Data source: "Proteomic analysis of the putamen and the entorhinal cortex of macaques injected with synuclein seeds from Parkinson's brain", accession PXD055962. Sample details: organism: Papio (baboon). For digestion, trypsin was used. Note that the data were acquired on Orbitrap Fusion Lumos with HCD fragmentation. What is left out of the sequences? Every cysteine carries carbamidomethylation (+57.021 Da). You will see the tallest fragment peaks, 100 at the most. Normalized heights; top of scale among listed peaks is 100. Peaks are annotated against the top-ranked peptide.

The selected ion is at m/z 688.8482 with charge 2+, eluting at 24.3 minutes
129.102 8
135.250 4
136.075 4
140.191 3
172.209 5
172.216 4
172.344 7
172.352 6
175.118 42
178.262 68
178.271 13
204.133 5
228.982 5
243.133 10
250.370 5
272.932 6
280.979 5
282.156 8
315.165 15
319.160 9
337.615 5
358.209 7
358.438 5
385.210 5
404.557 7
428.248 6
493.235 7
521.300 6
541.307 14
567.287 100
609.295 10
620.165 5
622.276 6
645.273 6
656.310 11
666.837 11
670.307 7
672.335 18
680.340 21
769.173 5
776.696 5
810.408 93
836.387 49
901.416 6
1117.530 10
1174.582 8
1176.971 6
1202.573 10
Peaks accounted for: {"y1 +R": 175.118, "y5": 567.287, "y8 +PGD": 836.387, "b2 +LE": 243.133, "b4 +AA": 385.210, "b5 +R": 541.307, "b8 +PGD": 810.408, "b12": 1202.573, "y11-NH3": 1117.530, "a12": 1174.582, "precursor-NH3++": 680.340, "imm(Y)": 136.075}
Match: LEAARPGDAGTYR
Estimated probability: 0.90
Modifications: none | Formula: C58H93N19O20 | Mass error: -1.9 ppm | Intensity explained: 54% | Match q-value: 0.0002 | Observed mass: 1375.682 Da | Order taken from the database: L1-E2, P6-D8, A9-Y12